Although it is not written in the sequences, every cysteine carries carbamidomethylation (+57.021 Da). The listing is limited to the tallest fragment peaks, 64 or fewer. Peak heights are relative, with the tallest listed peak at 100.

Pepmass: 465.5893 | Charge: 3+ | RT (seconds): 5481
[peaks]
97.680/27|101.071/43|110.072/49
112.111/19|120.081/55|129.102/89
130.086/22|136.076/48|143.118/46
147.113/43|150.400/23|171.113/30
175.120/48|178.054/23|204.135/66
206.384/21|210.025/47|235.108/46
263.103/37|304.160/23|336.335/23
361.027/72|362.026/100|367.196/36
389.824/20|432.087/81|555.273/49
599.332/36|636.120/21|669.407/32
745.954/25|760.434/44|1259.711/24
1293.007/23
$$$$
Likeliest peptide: KLLDELQSTYGK 0.90
PTMs: none | Molecular formula: C62H103N15O21 | Monoisotopic mass: 1393.7453 Da | Cleavages seen: 5 of 11 | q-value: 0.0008 | Protein: DUF4460 domain-containing protein (LtaPh_2619800, A0A640KJ79) | Position in protein: 690-701 | Species: Leishmania tarentolae | Precursor neutral mass: 1393.746 Da | Order taken from the database: K1-E5, L6-Q7, S8-T9
Annotated peaks:
129.102 → y1-H2O
204.135 → y2
555.273 → y5
136.076 → immonium Y
101.071 → immonium Q
147.113 → y1
599.332 → b5
367.196 → y3
130.086 → y1-NH3

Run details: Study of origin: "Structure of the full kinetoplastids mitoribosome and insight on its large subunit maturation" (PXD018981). The study covers Leishmania tarentolae and Trypanosoma cruzi cruzi. The peptides result from digestion with trypsin. The spectra were recorded on Q Exactive.